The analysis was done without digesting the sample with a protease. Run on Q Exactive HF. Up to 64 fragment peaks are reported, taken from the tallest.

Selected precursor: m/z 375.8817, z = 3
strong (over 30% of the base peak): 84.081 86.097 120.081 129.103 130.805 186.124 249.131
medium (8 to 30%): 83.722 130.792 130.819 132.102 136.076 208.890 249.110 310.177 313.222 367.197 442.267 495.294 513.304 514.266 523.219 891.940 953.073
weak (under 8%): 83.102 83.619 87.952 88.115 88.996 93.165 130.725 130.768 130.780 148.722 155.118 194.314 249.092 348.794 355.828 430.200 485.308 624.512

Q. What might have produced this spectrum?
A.
1) KALEAVFGKY, probability 99%

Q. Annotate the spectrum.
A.
84.081,Imm-K-NH3
86.097,Imm-L/I
120.081,Imm-F
136.076,Imm-Y
310.177,y2
313.222,b3
367.197,y3
442.267,b4
485.308,a5
495.294,b5-H2O
513.304,b5
514.266,y4

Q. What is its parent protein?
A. RNA-binding motif protein, X chromosome (RBMX, P38159), residues 22 to 31.

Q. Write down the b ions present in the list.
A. b3, b4 and b5.

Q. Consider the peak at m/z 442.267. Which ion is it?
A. At m/z 442.267 the ion is b4, which denotes the first 4 residues (KALE), charge 1+.

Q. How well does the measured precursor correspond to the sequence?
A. The m/z should be 375.8816 in theory, so the error is +0.2 ppm.